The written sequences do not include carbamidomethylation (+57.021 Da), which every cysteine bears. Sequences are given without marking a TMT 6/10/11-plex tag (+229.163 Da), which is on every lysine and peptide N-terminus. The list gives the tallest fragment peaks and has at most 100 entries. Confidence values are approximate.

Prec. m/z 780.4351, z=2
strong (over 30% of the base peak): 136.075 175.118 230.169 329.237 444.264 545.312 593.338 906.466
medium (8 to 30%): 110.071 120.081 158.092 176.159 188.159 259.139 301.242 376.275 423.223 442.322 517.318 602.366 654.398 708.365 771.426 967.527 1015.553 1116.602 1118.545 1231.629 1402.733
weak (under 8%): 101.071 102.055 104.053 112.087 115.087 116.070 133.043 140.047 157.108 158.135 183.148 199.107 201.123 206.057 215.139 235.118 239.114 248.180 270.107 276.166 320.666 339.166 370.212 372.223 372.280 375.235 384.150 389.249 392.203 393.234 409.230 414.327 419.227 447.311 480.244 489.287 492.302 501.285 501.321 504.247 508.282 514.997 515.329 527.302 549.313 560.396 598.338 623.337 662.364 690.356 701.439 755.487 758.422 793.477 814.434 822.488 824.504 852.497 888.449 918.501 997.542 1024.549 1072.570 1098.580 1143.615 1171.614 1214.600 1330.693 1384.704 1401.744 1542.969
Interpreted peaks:
  175.118 y1 +R
  276.166 y2 +T
  389.249 y3 +L
  593.338 y5 +GF
  708.365 y6 +N(deam)
  918.501 y8 +PL
  1015.553 y9 +P
  508.282 y9^2
  1116.602 y10 +T
  1231.629 y11 +D
  329.237 b1 +V
  444.264 b2 +D
  545.312 b3 +T
  852.497 b6 +PPL
  967.527 b7 +N(deam)
  1024.549 b8 +G
  1171.614 b9 +F
  157.108 y1-18
  158.092 y1-17
  259.139 y2-17
  372.223 y3-17
  690.356 y6-18
  997.542 y9-18
  1214.600 y11-17
  527.302 b3-18
  301.242 a1
  517.318 a3
  824.504 a6
  1143.615 a9
  771.426 p-18^2
  199.107 internal TP
  215.139 internal LT
  419.227 internal GFLT
  423.223 internal PPLN(deam)
  480.244 internal PPLN(deam)G
  112.087 R-17 immonium
  120.081 F immonium
  230.169 intact tag
Top hit: VDTPPLN(deam)GFLTR
Chance of being right: 99%
Close rivals: none in contention
Chemical formula: C68[13C]4H115N16[15N]O21
Precursor error: -0.1 ppm
From protein: Cadherin domain-containing protein (NEMVEDRAFT_v1g207897, A7S788)
Precursor neutral mass: 1558.856 Da

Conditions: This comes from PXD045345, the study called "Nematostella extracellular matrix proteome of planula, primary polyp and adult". The sample was prepared from Nematostella vectensis. The study defines the extracellular matrix proteome (matrisome) of the sea anemone Nematostella vectensis and how it changes across life stages. Decellularized mesoglea from planula larvae (3 dpf), primary polyps (10 dpf) and adults was analysed in biological triplicates by TMT9plex quantitative proteomics with high pH fractionation. Cleavage enzyme: trypsin. The peptides were measured on Q Exactive.